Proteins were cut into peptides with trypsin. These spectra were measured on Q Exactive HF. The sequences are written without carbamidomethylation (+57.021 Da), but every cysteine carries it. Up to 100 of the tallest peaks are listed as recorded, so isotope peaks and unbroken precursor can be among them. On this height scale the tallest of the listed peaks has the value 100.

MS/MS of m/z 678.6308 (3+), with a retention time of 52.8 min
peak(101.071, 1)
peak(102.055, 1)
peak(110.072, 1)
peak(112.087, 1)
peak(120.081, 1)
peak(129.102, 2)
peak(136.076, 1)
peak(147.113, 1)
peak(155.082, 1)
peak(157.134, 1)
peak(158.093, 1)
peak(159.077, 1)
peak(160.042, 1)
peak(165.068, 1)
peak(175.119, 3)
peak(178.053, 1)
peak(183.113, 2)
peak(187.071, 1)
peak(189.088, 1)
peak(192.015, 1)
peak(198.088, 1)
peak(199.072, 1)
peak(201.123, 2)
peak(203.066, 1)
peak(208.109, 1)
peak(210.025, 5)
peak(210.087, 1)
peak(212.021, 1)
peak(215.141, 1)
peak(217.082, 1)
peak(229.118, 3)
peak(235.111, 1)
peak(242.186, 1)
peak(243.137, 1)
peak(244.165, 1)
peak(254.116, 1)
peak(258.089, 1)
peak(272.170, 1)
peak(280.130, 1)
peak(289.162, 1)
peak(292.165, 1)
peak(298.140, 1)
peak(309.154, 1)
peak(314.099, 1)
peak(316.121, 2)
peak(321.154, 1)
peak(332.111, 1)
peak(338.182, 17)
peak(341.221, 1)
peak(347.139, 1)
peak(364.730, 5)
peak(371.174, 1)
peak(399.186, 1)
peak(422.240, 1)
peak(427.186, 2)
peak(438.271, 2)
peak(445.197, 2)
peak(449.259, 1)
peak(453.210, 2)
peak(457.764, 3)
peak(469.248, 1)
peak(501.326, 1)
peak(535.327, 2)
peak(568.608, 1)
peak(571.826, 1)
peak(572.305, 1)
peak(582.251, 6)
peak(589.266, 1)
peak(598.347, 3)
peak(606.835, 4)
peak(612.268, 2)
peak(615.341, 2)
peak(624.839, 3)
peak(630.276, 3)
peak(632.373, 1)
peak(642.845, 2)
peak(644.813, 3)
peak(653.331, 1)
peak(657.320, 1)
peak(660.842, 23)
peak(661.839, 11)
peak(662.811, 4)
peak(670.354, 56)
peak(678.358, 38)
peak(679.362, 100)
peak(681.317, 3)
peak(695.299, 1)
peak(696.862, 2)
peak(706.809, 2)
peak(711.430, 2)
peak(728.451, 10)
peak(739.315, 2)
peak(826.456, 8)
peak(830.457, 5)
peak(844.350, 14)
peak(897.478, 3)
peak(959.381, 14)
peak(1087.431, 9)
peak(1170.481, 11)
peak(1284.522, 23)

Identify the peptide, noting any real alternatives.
{"LDSELKNM(+15.99)QDM(+31.99)VEDYR": 0.90}

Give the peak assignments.
175.119 y1
338.182 y2
453.210 y3
582.251 y4
681.317 y5
844.350 y6
959.381 y7
1087.431 y8
229.118 b2
445.197 b4
158.093 y1-NH3
321.154 y2-NH3
1284.522 y10-CH4SO
298.140 b3-H2O
427.186 b4-H2O
201.123 a2
314.099 internal-DSE-H2O
332.111 internal-DSE
101.071 immonium Q
102.055 immonium E
112.087 immonium R-NH3
136.076 immonium Y

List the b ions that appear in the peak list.
b2 and b4.